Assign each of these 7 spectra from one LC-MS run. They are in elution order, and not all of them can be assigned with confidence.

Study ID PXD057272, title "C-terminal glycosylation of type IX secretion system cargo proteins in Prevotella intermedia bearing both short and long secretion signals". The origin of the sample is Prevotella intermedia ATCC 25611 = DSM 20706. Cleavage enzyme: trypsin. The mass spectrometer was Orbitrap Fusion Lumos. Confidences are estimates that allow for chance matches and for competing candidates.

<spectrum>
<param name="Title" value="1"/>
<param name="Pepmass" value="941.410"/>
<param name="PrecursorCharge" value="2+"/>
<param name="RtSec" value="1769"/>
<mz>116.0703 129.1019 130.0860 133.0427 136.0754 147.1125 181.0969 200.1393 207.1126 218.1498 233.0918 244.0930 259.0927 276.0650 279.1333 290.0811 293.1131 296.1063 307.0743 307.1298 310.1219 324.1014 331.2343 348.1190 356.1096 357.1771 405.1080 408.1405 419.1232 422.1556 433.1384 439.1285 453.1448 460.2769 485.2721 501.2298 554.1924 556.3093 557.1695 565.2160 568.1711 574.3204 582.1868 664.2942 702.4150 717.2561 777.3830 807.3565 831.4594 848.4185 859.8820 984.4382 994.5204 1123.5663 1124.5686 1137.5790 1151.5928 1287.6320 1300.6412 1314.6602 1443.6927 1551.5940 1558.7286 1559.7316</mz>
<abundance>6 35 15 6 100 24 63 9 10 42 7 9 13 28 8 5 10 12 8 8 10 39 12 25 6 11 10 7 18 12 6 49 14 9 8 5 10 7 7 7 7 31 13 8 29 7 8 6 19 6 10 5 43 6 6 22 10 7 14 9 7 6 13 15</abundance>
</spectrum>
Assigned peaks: y1-H2O 129.1019, y1-NH3 130.0860, immonium C(cam) 133.0427, immonium Y 136.0754, y1 147.1125, y2-H2O 200.1393, y2 218.1498, NE internal 244.0930, DE(me) internal 259.0927, C(cam)D internal 276.0650, E(me)Y-CO internal 279.1333, YE internal 293.1131, a2 296.1063, E(me)Y internal 307.1298, b2 324.1014, y3 331.2343, NEI internal 357.1771, C(cam)DE(me) internal 419.1232, DE(me)Y internal 422.1556, b3 439.1285, y4 460.2769, KNEI internal 485.2721, EKNE internal 501.2298, a4 554.1924, y5-H2O 556.3093, DE(me)YE(me) internal 565.2160, y5 574.3204, b4 582.1868, y6 702.4150, y7 831.4594, y13^2+ 859.8820, y8 994.5204, y9 1137.5790, y10 1300.6412, y11 1443.6927, b11 1551.5940, y12 1558.7286, y12 M+1 1559.7316
Assignment: YC(cam)DE(me)YE(me)YEKNEIAK
ID confidence: probable
Other contenders: none
Share of listed intensity explained: 73%; Backbone bonds with an ion: 13 of 13; Residues whose order the peaks leave open: none

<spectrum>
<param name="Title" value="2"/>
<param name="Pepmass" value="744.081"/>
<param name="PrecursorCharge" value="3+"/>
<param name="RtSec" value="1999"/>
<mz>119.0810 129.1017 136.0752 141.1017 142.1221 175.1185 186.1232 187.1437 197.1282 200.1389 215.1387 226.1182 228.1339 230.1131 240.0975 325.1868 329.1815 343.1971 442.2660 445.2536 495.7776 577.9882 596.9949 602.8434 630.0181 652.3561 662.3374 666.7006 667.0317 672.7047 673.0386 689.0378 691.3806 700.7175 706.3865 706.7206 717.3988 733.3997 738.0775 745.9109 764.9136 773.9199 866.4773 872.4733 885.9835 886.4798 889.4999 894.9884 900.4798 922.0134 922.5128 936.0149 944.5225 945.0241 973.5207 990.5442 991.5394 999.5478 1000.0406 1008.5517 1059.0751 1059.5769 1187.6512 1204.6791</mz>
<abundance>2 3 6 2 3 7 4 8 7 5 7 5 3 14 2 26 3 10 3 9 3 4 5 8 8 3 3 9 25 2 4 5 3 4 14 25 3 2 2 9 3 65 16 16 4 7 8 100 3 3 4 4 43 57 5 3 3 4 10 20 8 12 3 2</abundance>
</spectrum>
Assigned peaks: y1 175.1185, a2 187.1437, b2-H2O 197.1282, QV-CO internal 200.1389, b2 215.1387, QV internal 228.1339, TQ internal 230.1131, b3-H2O 325.1868, TQV internal 329.1815, b3 343.1971, b4 442.2660, y7^2+ 445.2536, y8^2+ 495.7776, y10^2+ 602.8434, y17^3+ 630.0181, y5-NH3 662.3374, y18^3+ 672.7047, y18^3+ M+1 673.0386, y19^3+ 706.3865, y19^3+ M+1 706.7206, prec-H2O^3+ 738.0775, y14-H2O^2+ 764.9136, y14^2+ 773.9199, y15^2+ 866.4773, y7-NH3 872.4733, y16-H2O^2+ 885.9835, y16-NH3^2+ 886.4798, y7 889.4999, y16^2+ 894.9884, y17-NH3^2+ 936.0149, y17^2+ 944.5225, y17^2+ M+1 945.0241, y8-NH3 973.5207, y8 990.5442, y8 M+1 991.5394, y18-H2O^2+ 999.5478, y18-NH3^2+ 1000.0406, y18^2+ 1008.5517, y19^2+ 1059.0751, y19^2+ M+1 1059.5769, y10-NH3 1187.6512, y10 1204.6791
Assignment: ITQVGK(cam)GGVETLTPISFNRR
ID confidence: likely
Other contenders: none

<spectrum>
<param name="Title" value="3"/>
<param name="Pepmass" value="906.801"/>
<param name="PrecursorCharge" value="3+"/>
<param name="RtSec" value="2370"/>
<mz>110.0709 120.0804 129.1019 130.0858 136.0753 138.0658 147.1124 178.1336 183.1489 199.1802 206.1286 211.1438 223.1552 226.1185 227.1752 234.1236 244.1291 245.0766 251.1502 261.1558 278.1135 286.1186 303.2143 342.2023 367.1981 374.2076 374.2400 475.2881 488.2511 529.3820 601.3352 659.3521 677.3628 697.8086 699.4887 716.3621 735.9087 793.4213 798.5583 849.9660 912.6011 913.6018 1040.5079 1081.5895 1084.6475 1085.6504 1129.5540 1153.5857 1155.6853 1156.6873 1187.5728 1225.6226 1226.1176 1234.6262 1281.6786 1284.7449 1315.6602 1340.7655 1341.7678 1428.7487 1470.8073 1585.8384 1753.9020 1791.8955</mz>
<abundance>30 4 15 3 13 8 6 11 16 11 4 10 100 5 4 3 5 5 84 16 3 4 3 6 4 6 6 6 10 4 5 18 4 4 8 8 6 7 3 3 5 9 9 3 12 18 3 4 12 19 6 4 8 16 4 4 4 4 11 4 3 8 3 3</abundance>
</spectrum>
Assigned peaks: immonium H 110.0709, immonium F 120.0804, y1-H2O 129.1019, y1-NH3 130.0858, immonium Y 136.0753, y1 147.1124, LP-CO internal 183.1489, LP internal 211.1438, a2 223.1552, y2-NH3 244.1291, b2 251.1502, y2 261.1558, YN internal 278.1135, PIY internal 374.2076, y3 374.2400, y4 475.2881, PIYN internal 488.2511, PIYNL internal 601.3352, y5-H2O 659.3521, y5 677.3628, PIYNLD internal 716.3621, y8 1040.5079, y18^2+ 1129.5540, y9 1153.5857, y20-H2O^2+ 1225.6226, y20-NH3^2+ 1226.1176, y20^2+ 1234.6262, y10 1281.6786
Assignment: HLPIYNLDKNNDKISFEW(ox)TINK
ID confidence: possible
Other contenders: none

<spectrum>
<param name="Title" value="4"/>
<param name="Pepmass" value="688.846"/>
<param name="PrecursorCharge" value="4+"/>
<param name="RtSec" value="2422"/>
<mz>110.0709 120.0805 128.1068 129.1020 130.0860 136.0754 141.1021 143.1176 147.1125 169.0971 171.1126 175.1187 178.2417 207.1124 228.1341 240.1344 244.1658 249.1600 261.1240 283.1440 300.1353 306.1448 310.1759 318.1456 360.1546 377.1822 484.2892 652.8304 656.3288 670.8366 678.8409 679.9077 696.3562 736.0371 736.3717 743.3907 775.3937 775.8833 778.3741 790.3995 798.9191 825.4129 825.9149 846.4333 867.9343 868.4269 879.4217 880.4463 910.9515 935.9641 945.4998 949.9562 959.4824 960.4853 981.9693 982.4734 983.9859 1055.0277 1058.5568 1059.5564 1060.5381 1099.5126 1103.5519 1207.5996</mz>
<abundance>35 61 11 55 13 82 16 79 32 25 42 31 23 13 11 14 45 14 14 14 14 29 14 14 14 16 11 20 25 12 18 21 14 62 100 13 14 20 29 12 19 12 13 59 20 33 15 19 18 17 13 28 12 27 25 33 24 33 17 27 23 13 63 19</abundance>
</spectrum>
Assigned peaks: immonium H 110.0709, immonium F 120.0805, y1-H2O 129.1020, y1-NH3 130.0860, immonium Y 136.0754, AP-CO internal 141.1021, a2 143.1176, y1 147.1125, AP internal 169.0971, b2 171.1126, NL internal 228.1341, b3-H2O 240.1344, y2 244.1658, SAF internal 306.1448, SAFA internal 377.1822, y11^2+ 696.3562, y18^3+ 736.0371, y18^3+ M+1 736.3717, y6 743.3907, y14^2+ 868.4269, y7 880.4463, y15^2+ 949.9562, y17^2+ 1055.0277, y18^2+ 1103.5519
Assignment: AVSAFAPPIYTQDFNLHHQE(me)VEPK
ID confidence: unlikely
Other contenders: AVSAFAPPIYTQDFNLHHQEVE(me)PK [unlikely]
Too few site-determining ions to place the modification firmly.

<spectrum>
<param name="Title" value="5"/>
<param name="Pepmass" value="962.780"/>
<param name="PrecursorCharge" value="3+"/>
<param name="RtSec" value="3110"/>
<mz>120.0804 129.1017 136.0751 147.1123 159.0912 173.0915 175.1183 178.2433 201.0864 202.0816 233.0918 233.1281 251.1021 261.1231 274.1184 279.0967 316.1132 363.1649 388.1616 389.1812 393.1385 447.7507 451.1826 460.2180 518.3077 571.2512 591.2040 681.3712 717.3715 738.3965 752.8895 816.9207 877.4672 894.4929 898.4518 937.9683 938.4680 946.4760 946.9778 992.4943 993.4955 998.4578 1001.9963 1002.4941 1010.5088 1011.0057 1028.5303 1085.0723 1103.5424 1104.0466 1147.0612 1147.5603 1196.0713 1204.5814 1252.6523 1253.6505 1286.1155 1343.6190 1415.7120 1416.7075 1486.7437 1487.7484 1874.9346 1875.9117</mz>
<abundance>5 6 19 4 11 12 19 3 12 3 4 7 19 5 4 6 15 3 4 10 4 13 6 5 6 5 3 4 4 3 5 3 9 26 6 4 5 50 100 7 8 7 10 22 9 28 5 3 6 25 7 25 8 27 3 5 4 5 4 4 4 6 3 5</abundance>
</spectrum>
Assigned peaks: no assignments
Assignment: unknown

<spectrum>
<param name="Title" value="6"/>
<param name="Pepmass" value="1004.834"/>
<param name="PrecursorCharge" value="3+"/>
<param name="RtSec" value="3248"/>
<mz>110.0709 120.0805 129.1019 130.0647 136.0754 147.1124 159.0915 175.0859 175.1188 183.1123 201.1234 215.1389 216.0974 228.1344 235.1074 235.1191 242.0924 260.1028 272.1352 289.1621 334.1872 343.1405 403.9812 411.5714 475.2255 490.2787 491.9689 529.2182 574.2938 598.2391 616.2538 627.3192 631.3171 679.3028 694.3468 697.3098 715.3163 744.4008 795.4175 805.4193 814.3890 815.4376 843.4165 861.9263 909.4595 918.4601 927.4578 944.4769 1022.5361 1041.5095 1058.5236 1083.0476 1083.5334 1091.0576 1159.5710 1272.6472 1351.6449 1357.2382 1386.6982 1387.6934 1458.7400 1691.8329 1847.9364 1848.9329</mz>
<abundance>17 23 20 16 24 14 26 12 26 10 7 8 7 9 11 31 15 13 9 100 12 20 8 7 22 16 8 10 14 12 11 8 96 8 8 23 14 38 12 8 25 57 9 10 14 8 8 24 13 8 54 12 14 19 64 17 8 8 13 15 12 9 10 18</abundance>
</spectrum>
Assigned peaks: immonium H 110.0709, immonium F 120.0805, immonium W 159.0915, a1 175.0859, y1 175.1188, LT internal 215.1389, TN internal 216.0974, NL internal 228.1344, SF internal 235.1074, PH internal 235.1191, b2-H2O 242.0924, b2 260.1028, y2-NH3 272.1352, y2 289.1621, VPH internal 334.1872, b3-H2O 343.1405, y4 475.2255, PHVGV internal 490.2787, b4-H2O 529.2182, y5 574.2938, b5-H2O 616.2538, y6 631.3171, b6-H2O 715.3163, y7 744.4008, b7-H2O 814.3890, y8 815.4376, b16-H2O^2+ 861.9263, b17-H2O^2+ 918.4601, y9 944.4769, y10 1058.5236, y21^2+ 1091.0576, y11 1159.5710, y12 1272.6472, y13 1386.6982, y13 M+1 1387.6934, y16 1691.8329, y18 1847.9364, y18 M+1 1848.9329
Assignment: W(ox)GTWSVVPHVGVSFANLTNEAIGVADNR
ID confidence: likely
Other contenders: none

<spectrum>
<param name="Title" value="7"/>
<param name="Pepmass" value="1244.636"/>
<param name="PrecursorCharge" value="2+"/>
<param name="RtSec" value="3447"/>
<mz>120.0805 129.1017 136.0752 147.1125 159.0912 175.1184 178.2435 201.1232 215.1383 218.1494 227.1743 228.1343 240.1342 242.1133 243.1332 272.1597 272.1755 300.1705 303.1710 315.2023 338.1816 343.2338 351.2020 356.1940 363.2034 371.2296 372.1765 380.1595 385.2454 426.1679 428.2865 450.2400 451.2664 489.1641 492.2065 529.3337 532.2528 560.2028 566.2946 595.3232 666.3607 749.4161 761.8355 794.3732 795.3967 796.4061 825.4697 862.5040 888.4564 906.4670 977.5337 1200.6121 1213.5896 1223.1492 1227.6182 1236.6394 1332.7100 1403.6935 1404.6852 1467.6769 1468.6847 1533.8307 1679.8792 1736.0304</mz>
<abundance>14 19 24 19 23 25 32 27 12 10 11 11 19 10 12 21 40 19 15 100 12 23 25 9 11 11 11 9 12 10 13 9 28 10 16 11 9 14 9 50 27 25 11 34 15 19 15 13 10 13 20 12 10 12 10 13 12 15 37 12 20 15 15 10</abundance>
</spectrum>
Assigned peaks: immonium F 120.0805, y1-H2O 129.1017, immonium Y 136.0752, y1 147.1125, immonium W 159.0912, y2-NH3 201.1232, y2 218.1494, a2 272.1755, b2 300.1705, y3 315.2023, LQN internal 356.1940, y4 428.2865, y5 529.3337, y7 749.4161, y8 862.5040, y9 977.5337, y12 1332.7100
Assignment: WLTSASYFSLQNIN(deam)LGYTLPAK
ID confidence: probable
Other contenders: none
Share of listed intensity explained: 34%; Backbone bonds with an ion: 10 of 21; Residues whose order the peaks leave open: W1-L2, T3-L10, Q11-I13, G16-Y17